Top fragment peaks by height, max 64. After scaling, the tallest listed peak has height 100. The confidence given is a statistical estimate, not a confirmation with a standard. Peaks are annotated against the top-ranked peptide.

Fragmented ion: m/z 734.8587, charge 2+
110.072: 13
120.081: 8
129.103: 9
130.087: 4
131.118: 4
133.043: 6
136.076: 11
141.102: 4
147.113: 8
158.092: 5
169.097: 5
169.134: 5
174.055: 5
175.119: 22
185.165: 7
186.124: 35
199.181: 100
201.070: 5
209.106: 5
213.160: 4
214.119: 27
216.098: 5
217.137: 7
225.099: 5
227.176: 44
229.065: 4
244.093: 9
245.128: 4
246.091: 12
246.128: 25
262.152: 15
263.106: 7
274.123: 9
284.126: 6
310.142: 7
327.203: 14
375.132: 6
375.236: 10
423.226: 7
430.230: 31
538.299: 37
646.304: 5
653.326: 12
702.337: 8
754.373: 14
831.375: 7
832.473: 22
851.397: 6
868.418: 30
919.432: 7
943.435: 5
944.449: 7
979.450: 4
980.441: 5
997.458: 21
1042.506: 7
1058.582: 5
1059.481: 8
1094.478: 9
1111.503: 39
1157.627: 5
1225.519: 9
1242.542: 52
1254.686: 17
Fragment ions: 175.119 [y(1)]; 262.152 [y(2)]; 375.236 [y(3)]; 538.299 [y(4)]; 653.326 [y(5)]; 754.373 [y(6)]; 868.418 [y(7)]; 997.458 [y(8)]; 1111.503 [y(9)]; 1242.542 [y(10)]; 227.176 [b(2)]; 1094.478 [b(9)]; 158.092 [y(1)-NH3]; 245.128 [y(2)-NH3]; 851.397 [y(7)-NH3]; 979.450 [y(8)-H2O]; 980.441 [y(8)-NH3]; 1225.519 [y(10)-NH3]; 199.181 [a(2)]; 216.098 [internal NT]; 244.093 [internal NE]; 246.091 [internal MN]; 375.132 [internal MNE]; 136.076 [immonium Y]
Call: LIMNENTDYLSR (almost certain, 99%)
Mods: none | Molecular formula: C62H101N17O22S | Calculated mass: 1467.7028 Da | Error: +0.0 ppm | Share of listed intensity explained: 56% | Bond coverage: 10 of 11 | Precursor neutral mass: 1467.703 Da | Stretches of unproven order: none

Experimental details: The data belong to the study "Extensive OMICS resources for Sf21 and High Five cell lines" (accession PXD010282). Species listed for the study: Spodoptera frugiperda and Trichoplusia ni. Sample details: strain: Sf21; material: cells; extract: tryptic peptides, high pH reversed-phase prefractionated; method: MaxQuant Andromeda peak list, HCD FTMS. Peptides were generated by digestion with trypsin. Fragments with a clear isotope pattern were recalculated as singly charged ions.